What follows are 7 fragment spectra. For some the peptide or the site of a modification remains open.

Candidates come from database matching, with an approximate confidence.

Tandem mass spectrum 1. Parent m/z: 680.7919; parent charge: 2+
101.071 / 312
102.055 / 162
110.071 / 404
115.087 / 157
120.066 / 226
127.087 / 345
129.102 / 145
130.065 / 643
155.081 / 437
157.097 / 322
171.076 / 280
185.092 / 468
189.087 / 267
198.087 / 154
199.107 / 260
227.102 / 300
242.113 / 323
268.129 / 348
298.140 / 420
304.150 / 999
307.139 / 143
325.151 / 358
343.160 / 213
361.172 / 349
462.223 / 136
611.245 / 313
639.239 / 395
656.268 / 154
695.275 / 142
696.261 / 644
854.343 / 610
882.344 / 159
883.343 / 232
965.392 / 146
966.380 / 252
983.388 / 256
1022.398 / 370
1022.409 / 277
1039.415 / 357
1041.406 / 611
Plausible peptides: {"QSESSHGWTGPST": "fairly high, 90%"}
Modifications: none
Calculated monoisotopic mass: 1359.5691 Da
Protein: Filaggrin (FLG, P20930)
Measured neutral mass: 1359.569 Da
Residues the ladder does not order: Q1-H6, G7-W8, P11-S12
Fragment assignments:
101.071 / 312 <a1>
102.055 / 162 <y1-18>
110.071 / 404 <immonium H>
115.087 / 157 <unknown>
120.066 / 226 <y1>
127.087 / 345 <internal GP-28>
129.102 / 145 <unknown>
130.065 / 643 <unknown>
155.081 / 437 <internal GP>
157.097 / 322 <internal PS-28>
171.076 / 280 <unknown>
185.092 / 468 <internal PS>
189.087 / 267 <y2-18>
198.087 / 154 <b2-18>
199.107 / 260 <unknown>
227.102 / 300 <unknown>
242.113 / 323 <internal GPS>
268.129 / 348 <unknown>
298.140 / 420 <unknown>
304.150 / 999 <y3>
307.139 / 143 <unknown>
325.151 / 358 <unknown>
343.160 / 213 <y4-18>
361.172 / 349 <y4>
462.223 / 136 <y5>
611.245 / 313 <unknown>
639.239 / 395 <b6-17>
656.268 / 154 <b6>
695.275 / 142 <b7-18>
696.261 / 644 <b7-17>
854.343 / 610 <unknown>
882.344 / 159 <b8-17>
883.343 / 232 <unknown>
965.392 / 146 <unknown>
966.380 / 252 <unknown>
983.388 / 256 <b9-17>
1022.398 / 370 <unknown>
1022.409 / 277 <unknown>
1039.415 / 357 <b10-18>
1041.406 / 611 <unknown>

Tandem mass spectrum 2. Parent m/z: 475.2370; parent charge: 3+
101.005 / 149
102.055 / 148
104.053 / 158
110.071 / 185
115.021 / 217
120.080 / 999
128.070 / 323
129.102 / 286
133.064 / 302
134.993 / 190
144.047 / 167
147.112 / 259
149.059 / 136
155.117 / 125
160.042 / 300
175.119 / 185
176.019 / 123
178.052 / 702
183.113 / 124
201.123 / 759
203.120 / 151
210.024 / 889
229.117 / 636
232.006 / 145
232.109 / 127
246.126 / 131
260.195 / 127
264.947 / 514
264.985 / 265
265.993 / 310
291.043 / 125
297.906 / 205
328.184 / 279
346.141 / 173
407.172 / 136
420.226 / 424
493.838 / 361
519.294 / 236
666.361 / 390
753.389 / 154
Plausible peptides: {"VEVMDPSFVC[Carbamidomethyl]LK": "high, 99%"}
Modifications: carbamidomethylation on C10
Calculated monoisotopic mass: 1422.6887 Da
Protein: Prosaposin (PSAP, P07602)
Location: 467-478
Measured neutral mass: 1422.689 Da
Residues the ladder does not order: V1-E2, M4-P6
Fragment assignments:
101.005 / 149 <unknown>
102.055 / 148 <immonium E>
104.053 / 158 <immonium M>
110.071 / 185 <unknown>
115.021 / 217 <unknown>
120.080 / 999 <immonium F>
128.070 / 323 <unknown>
129.102 / 286 <y1-18>
133.064 / 302 <unknown>
134.993 / 190 <unknown>
144.047 / 167 <unknown>
147.112 / 259 <y1>
149.059 / 136 <unknown>
155.117 / 125 <unknown>
160.042 / 300 <unknown>
175.119 / 185 <unknown>
176.019 / 123 <unknown>
178.052 / 702 <unknown>
183.113 / 124 <unknown>
201.123 / 759 <a2>
203.120 / 151 <unknown>
210.024 / 889 <unknown>
229.117 / 636 <b2>
232.006 / 145 <unknown>
232.109 / 127 <unknown>
246.126 / 131 <unknown>
260.195 / 127 <y2>
264.947 / 514 <unknown>
264.985 / 265 <unknown>
265.993 / 310 <unknown>
291.043 / 125 <unknown>
297.906 / 205 <unknown>
328.184 / 279 <b3>
346.141 / 173 <internal VMD>
407.172 / 136 <internal FVC[Carbamidomethyl]>
420.226 / 424 <y3>
493.838 / 361 <unknown>
519.294 / 236 <y4>
666.361 / 390 <y5>
753.389 / 154 <y6>

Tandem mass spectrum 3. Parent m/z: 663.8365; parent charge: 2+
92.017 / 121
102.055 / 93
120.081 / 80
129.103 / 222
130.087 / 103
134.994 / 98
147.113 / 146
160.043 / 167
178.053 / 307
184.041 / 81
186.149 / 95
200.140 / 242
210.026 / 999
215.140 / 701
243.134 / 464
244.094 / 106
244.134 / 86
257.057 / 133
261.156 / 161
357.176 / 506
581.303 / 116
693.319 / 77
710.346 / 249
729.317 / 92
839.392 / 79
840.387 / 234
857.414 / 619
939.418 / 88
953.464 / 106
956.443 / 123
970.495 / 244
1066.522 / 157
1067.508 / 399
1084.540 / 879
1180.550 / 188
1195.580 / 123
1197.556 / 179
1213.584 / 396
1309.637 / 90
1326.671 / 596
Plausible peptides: {"LENLFEALNNK plus a sodium ion in place of a proton (+21.982 Da), site not determined": "fairly high, 90%"}
Protein: Caspase-14 (CASP14, P31944)
Location: 105-115
Measured neutral mass: 1325.658 Da
Fragment assignments:
92.017 / 121 <unknown>
102.055 / 93 <immonium E>
120.081 / 80 <immonium F>
129.103 / 222 <y1-18>
130.087 / 103 <y1-17>
134.994 / 98 <unknown>
147.113 / 146 <y1>
160.043 / 167 <unknown>
178.053 / 307 <unknown>
184.041 / 81 <unknown>
186.149 / 95 <unknown>
200.140 / 242 <unknown>
210.026 / 999 <unknown>
215.140 / 701 <a2>
243.134 / 464 <b2>
244.094 / 106 <internal EN>
244.134 / 86 <unknown>
257.057 / 133 <unknown>
261.156 / 161 <y2>
357.176 / 506 <b3>
581.303 / 116 <unknown>
693.319 / 77 <y6-17>
710.346 / 249 <y6>
729.317 / 92 <unknown>
839.392 / 79 <b7>
840.387 / 234 <y7-17>
857.414 / 619 <y7>
939.418 / 88 <unknown>
953.464 / 106 <y8-17>
956.443 / 123 <unknown>
970.495 / 244 <y8>
1066.522 / 157 <b9>
1067.508 / 399 <y9-17>
1084.540 / 879 <y9>
1180.550 / 188 <unknown>
1195.580 / 123 <y10-18>
1197.556 / 179 <unknown>
1213.584 / 396 <y10>
1309.637 / 90 <unknown>
1326.671 / 596 <p>

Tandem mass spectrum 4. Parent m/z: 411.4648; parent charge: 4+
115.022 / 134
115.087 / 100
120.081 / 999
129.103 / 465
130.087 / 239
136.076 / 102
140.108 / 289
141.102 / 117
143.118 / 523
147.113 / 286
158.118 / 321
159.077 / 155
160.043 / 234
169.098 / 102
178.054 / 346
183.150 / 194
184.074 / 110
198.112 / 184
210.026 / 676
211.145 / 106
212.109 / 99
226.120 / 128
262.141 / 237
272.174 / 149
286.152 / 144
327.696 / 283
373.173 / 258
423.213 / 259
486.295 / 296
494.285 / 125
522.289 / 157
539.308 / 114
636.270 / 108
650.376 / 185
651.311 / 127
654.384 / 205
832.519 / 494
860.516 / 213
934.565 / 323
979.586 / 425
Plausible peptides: {"REHVKPLFNMEDK": "high, 99%"}
Modifications: none
Calculated monoisotopic mass: 1641.8297 Da
Protein: Bleomycin hydrolase (BLMH, Q13867)
Location: 255-267
Measured neutral mass: 1641.830 Da
Residues the ladder does not order: R1-E2, V4-K5, P6-L7, N9-E11
Fragment assignments:
115.022 / 134 <unknown>
115.087 / 100 <unknown>
120.081 / 999 <immonium F>
129.103 / 465 <y1-18>
130.087 / 239 <y1-17>
136.076 / 102 <unknown>
140.108 / 289 <unknown>
141.102 / 117 <unknown>
143.118 / 523 <unknown>
147.113 / 286 <y1>
158.118 / 321 <unknown>
159.077 / 155 <unknown>
160.043 / 234 <unknown>
169.098 / 102 <unknown>
178.054 / 346 <unknown>
183.150 / 194 <unknown>
184.074 / 110 <unknown>
198.112 / 184 <unknown>
210.026 / 676 <unknown>
211.145 / 106 <unknown>
212.109 / 99 <b3^2>
226.120 / 128 <unknown>
262.141 / 237 <y2>
272.174 / 149 <unknown>
286.152 / 144 <b2>
327.696 / 283 <unknown>
373.173 / 258 <y3-18>
423.213 / 259 <b3>
486.295 / 296 <unknown>
494.285 / 125 <unknown>
522.289 / 157 <unknown>
539.308 / 114 <unknown>
636.270 / 108 <y5>
650.376 / 185 <b5>
651.311 / 127 <unknown>
654.384 / 205 <unknown>
832.519 / 494 <a7>
860.516 / 213 <b7>
934.565 / 323 <unknown>
979.586 / 425 <unknown>

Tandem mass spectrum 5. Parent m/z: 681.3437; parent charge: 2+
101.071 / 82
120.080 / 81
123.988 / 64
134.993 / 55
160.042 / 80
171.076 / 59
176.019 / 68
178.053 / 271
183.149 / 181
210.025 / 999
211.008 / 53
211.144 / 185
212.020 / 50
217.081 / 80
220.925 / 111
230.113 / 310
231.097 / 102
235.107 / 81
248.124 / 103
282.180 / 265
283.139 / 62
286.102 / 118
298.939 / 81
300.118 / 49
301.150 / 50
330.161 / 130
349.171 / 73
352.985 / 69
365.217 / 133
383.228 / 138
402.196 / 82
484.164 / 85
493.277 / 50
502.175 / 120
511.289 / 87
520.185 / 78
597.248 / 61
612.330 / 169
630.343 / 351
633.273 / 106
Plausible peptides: {"DSTSELVPIATQT": "fairly high, 90%"}
Modifications: none
Calculated monoisotopic mass: 1360.6722 Da
Protein: Melanotransferrin (MELTF, P08582)
Location: 327-339
Measured neutral mass: 1360.673 Da
Residues the ladder does not order: D1-E5, P8-A10, Q12-T13
Fragment assignments:
101.071 / 82 <immonium Q>
120.080 / 81 <unknown>
123.988 / 64 <unknown>
134.993 / 55 <unknown>
160.042 / 80 <unknown>
171.076 / 59 <unknown>
176.019 / 68 <unknown>
178.053 / 271 <unknown>
183.149 / 181 <unknown>
210.025 / 999 <unknown>
211.008 / 53 <unknown>
211.144 / 185 <unknown>
212.020 / 50 <unknown>
217.081 / 80 <unknown>
220.925 / 111 <unknown>
230.113 / 310 <y2-18>
231.097 / 102 <y2-17>
235.107 / 81 <unknown>
248.124 / 103 <y2>
282.180 / 265 <internal PIA>
283.139 / 62 <internal ATQ-18>
286.102 / 118 <b3-18>
298.939 / 81 <unknown>
300.118 / 49 <unknown>
301.150 / 50 <internal ATQ>
330.161 / 130 <unknown>
349.171 / 73 <y3>
352.985 / 69 <unknown>
365.217 / 133 <unknown>
383.228 / 138 <internal PIAT>
402.196 / 82 <y4-18>
484.164 / 85 <unknown>
493.277 / 50 <unknown>
502.175 / 120 <b5-18>
511.289 / 87 <internal PIATQ>
520.185 / 78 <b5>
597.248 / 61 <unknown>
612.330 / 169 <y6-18>
630.343 / 351 <y6>
633.273 / 106 <b6>

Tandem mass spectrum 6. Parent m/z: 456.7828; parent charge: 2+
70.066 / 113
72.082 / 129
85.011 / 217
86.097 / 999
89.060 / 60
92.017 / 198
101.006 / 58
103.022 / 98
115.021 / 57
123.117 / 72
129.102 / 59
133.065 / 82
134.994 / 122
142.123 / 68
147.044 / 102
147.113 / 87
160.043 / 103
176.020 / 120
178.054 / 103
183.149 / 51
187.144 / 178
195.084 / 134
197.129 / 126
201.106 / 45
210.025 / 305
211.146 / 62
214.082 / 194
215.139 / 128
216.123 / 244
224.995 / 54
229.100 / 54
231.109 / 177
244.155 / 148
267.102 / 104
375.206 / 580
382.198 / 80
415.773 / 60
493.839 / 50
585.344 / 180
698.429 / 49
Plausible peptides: {"LTLPLPMK": "fairly high, 95%"}
Modifications: none
Calculated monoisotopic mass: 911.5514 Da
Protein: Ubiquitin carboxyl-terminal hydrolase 15 (USP15, Q9Y4E8)
Location: 464-471
Measured neutral mass: 911.551 Da
Residues the ladder does not order: L1-T2, P4-L5, P6-M7
Fragment assignments:
70.066 / 113 <immonium P>
72.082 / 129 <unknown>
85.011 / 217 <unknown>
86.097 / 999 <immonium L/I>
89.060 / 60 <unknown>
92.017 / 198 <unknown>
101.006 / 58 <unknown>
103.022 / 98 <unknown>
115.021 / 57 <unknown>
123.117 / 72 <unknown>
129.102 / 59 <y1-18>
133.065 / 82 <unknown>
134.994 / 122 <unknown>
142.123 / 68 <unknown>
147.044 / 102 <unknown>
147.113 / 87 <y1>
160.043 / 103 <unknown>
176.020 / 120 <unknown>
178.054 / 103 <unknown>
183.149 / 51 <internal LP-28>
187.144 / 178 <a2>
195.084 / 134 <unknown>
197.129 / 126 <b2-18>
201.106 / 45 <internal PM-28>
210.025 / 305 <unknown>
211.146 / 62 <internal LP>
214.082 / 194 <unknown>
215.139 / 128 <b2>
216.123 / 244 <unknown>
224.995 / 54 <unknown>
229.100 / 54 <internal PM>
231.109 / 177 <unknown>
244.155 / 148 <unknown>
267.102 / 104 <unknown>
375.206 / 580 <y3>
382.198 / 80 <unknown>
415.773 / 60 <unknown>
493.839 / 50 <unknown>
585.344 / 180 <y5>
698.429 / 49 <y6>

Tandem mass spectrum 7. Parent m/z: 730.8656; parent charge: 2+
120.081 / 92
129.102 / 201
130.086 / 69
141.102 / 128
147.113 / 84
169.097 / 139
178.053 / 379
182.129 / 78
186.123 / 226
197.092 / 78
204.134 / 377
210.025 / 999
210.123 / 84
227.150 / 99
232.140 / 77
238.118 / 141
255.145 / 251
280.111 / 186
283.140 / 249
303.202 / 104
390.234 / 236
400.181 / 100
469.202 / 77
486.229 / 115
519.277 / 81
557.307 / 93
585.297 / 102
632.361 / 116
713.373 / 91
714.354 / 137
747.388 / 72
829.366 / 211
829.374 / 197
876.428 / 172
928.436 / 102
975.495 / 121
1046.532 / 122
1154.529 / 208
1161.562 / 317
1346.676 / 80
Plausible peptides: {"[Carbamidomethyl]-TPM[Oxidation]ITPDLESGVK": "medium, 70%"}
Measured neutral mass: 1459.717 Da
Fragment assignments:
120.081 / 92 <unknown>
129.102 / 201 <y1-18>
130.086 / 69 <y1-17>
141.102 / 128 <unknown>
147.113 / 84 <y1>
169.097 / 139 <unknown>
178.053 / 379 <unknown>
182.129 / 78 <unknown>
186.123 / 226 <unknown>
197.092 / 78 <unknown>
204.134 / 377 <unknown>
210.025 / 999 <unknown>
210.123 / 84 <unknown>
227.150 / 99 <unknown>
232.140 / 77 <unknown>
238.118 / 141 <b2-18>
255.145 / 251 <unknown>
280.111 / 186 <unknown>
283.140 / 249 <unknown>
303.202 / 104 <y3>
390.234 / 236 <y4>
400.181 / 100 <unknown>
469.202 / 77 <unknown>
486.229 / 115 <unknown>
519.277 / 81 <y5>
557.307 / 93 <unknown>
585.297 / 102 <unknown>
632.361 / 116 <y6>
713.373 / 91 <unknown>
714.354 / 137 <b6>
747.388 / 72 <y7>
829.366 / 211 <unknown>
829.374 / 197 <b7>
876.428 / 172 <unknown>
928.436 / 102 <unknown>
975.495 / 121 <unknown>
1046.532 / 122 <unknown>
1154.529 / 208 <unknown>
1161.562 / 317 <unknown>
1346.676 / 80 <unknown>

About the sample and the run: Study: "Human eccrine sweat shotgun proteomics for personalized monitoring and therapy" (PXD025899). Organism: Homo sapiens. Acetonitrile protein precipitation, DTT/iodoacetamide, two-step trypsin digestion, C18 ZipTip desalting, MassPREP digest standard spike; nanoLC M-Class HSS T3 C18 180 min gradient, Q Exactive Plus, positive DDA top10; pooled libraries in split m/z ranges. Protease used: trypsin. Measurements were performed with Q Exactive Plus as the instrument. Peaks come from MaxQuant's processed lists, in which most multiply charged fragments are given as 1+.